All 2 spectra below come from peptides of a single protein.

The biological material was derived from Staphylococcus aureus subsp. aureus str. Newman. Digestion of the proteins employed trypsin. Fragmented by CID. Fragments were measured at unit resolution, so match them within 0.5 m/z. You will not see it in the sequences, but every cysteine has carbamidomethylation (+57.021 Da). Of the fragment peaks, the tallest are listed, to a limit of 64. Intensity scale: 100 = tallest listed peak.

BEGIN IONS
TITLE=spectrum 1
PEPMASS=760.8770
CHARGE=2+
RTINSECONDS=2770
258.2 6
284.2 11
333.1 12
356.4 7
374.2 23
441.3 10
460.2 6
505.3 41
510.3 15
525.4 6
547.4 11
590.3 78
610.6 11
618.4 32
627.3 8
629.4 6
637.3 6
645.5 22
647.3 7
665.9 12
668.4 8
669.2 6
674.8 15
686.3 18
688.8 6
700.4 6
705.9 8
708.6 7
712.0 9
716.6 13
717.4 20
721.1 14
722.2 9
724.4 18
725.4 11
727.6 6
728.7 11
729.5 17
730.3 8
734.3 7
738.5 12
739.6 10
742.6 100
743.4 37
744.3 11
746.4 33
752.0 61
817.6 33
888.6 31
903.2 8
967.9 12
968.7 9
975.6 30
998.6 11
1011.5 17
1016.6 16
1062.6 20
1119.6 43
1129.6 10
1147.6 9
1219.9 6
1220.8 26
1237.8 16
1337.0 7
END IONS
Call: TAGATGSSAAQIMAQR - 0.99
Interpreted peaks: parent-H2O^2 752.0, y11 1119.6, y4 505.3, y7 817.6, y6 746.4, y5 618.4, y8 888.6, y9 975.6, y12 1220.8, y3 374.2, y10 1062.6, b9-H2O 686.3, y6-NH3 729.5, b12 1016.6, b12-H2O 998.6, b6-H2O 441.3, b13-H2O 1129.6, b13 1147.6, b11 903.2, y3-H2O 356.4, y13-H2O^2 637.3

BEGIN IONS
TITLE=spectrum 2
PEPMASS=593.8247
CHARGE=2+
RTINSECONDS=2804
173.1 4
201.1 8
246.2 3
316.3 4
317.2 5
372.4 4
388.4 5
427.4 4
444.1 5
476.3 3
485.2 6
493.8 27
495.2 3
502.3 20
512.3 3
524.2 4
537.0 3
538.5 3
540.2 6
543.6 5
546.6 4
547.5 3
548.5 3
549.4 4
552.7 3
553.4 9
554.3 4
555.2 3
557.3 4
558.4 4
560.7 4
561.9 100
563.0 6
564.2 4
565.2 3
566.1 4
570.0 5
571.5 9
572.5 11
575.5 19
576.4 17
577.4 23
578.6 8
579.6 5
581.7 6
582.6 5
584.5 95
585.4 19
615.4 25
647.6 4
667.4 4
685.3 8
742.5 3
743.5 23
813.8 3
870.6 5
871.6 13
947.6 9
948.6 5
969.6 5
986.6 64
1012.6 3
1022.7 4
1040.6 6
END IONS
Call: TVDQQINAAVK - 0.99
Interpreted peaks: parent-H2O^2 584.5, y9 986.6, y9^2 493.8, y6 615.4, y7 743.5, y5 502.3, y8 871.6, b5 572.5, b2 201.1, b6 685.3, b10 1040.6, b4 444.1, y3 317.2, b8 870.6, y9-NH3 969.6, y4 388.4, b6-H2O 667.4, b10-H2O 1022.7, b3 316.3, b4-NH3 427.4, a2 173.1, y2 246.2

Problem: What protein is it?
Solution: Probable transglycosylase IsaA (isaA, A6QK59).

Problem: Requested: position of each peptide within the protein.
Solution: TAGATGSSAAQIMAQR (153-168), TVDQQINAAVK (211-221).

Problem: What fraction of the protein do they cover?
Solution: The peptides include 27 of the 233 residues of the protein (12%).